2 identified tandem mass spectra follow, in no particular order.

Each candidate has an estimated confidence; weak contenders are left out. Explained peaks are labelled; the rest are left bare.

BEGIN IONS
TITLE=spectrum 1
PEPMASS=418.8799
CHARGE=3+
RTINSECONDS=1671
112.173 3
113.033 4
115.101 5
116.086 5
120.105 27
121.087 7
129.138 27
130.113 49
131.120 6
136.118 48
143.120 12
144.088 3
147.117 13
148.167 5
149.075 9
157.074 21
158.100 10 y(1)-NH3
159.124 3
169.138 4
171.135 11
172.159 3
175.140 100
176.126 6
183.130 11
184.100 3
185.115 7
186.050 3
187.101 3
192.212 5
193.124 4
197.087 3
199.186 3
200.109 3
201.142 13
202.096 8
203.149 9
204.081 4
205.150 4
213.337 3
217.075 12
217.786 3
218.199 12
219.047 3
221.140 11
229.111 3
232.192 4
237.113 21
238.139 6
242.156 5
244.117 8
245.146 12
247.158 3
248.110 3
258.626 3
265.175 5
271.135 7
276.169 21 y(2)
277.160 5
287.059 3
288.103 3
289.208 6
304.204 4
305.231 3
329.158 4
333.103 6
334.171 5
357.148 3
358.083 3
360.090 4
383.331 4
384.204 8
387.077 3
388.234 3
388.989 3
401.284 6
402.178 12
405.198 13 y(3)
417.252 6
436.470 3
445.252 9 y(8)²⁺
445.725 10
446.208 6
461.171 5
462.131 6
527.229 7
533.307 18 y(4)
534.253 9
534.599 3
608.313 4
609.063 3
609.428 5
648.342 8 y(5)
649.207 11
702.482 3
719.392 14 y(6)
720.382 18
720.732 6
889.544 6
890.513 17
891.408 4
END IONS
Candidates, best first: {"TTYGLADKETR": "strong, 90%"}
Chemical formula: C53H87N15O20; Precursor error: -5.8 ppm; Order not fixed by the main ion series: T1-Y3, G4-L5, T10-R11

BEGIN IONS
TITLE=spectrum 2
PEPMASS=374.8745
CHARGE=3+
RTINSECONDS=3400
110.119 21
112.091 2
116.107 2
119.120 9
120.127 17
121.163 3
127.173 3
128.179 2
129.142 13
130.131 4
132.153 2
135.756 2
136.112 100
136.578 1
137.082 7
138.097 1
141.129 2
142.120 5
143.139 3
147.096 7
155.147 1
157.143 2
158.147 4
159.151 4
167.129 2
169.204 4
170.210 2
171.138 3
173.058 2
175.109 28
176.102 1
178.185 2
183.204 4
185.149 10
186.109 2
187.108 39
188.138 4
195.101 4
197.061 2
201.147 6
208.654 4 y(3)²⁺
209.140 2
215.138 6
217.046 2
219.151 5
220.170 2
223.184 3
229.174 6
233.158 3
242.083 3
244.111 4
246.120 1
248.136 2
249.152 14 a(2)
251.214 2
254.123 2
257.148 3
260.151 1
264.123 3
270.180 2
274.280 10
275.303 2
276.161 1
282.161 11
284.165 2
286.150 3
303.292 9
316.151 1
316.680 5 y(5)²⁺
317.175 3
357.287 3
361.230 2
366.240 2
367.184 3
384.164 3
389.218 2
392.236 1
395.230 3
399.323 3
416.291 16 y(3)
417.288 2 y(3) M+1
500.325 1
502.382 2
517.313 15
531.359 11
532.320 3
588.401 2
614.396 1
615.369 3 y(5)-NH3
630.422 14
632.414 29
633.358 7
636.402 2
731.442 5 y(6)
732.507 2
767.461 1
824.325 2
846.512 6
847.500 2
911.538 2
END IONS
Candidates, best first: {"YLDVTDLKR": "strong, 90%"}
Chemical formula: C50H83N13O16; Precursor error: -5.7 ppm; Order not fixed by the main ion series: Y1-D3, T5-D6, L7-R9

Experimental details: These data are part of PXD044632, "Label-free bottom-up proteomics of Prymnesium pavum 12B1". organism=Prymnesium parvum. Experimental condition: strain: 12B1; material: lyophilized cell pellet; extract: tryptic peptides (urea/SDS lysate). Proteins were subjected to digestion with trypsin. How were the spectra acquired? On Orbitrap Fusion, using HCD.